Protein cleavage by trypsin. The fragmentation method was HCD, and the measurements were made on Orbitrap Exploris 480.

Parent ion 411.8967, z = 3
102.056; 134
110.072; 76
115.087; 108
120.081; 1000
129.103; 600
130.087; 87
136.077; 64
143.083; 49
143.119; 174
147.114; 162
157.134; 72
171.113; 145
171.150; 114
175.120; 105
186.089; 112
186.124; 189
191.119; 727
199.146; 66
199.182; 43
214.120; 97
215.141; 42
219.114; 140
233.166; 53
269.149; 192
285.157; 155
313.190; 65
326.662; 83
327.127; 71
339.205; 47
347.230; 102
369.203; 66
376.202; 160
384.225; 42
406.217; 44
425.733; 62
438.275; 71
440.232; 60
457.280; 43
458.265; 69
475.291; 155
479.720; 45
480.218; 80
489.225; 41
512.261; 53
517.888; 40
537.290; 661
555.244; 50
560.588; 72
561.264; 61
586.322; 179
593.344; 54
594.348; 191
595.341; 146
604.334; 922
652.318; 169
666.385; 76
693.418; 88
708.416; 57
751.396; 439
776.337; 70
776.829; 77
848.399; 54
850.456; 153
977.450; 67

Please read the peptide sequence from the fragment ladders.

The precursor at m/z 411.8967 with charge 3+ has a neutral mass of 1232.668 Da.

Reading the y ions from the C-terminus, with water plus a proton (19.018) as the start:
y1 175.120: +156.102 = R
y3 369.203: +194.083 = possibly G + H (order not shown)
y4 440.232: +71.029 = A
y5 537.290: +97.058 = P
y6 652.318: +115.028 = D
y7 751.396: +99.078 = V
y8 850.456: +99.060 = V
From the last y ion up to MH+: 383.22 = a gap (residues unknown)

b fragments, read from the N-terminus, starting with one proton (1.007):
b2 171.113: +170.106 = possibly A + V, or G + L/I (order not shown)
b3 285.157: +114.044 = N
b4 384.225: +99.068 = V

Reading, N- to C-terminus: [gap 170.106]NVVVDPA[gap 194.083]R (unresolved stretches are given as masses).

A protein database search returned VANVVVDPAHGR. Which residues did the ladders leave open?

170.106 = VA (calculated 170.106)
194.083 = HG (calculated 194.080)
Peptide mass: 1232.663 Da (calculated).

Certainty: 99%
Annotation: {"110.072": "immonium H", "143.119": "a_2", "171.113": "b_2", "175.120": "y_1", "269.149": "y_5^2", "285.157": "b_3", "313.190": "int(NVV)", "326.662": "y_6^2", "369.203": "y_3", "376.202": "y_7^2", "384.225": "b_4", "406.217": "prec-NH3^3", "425.733": "y_8^2", "440.232": "y_4", "537.290": "y_5", "652.318": "y_6", "751.396": "y_7", "850.456": "y_8"}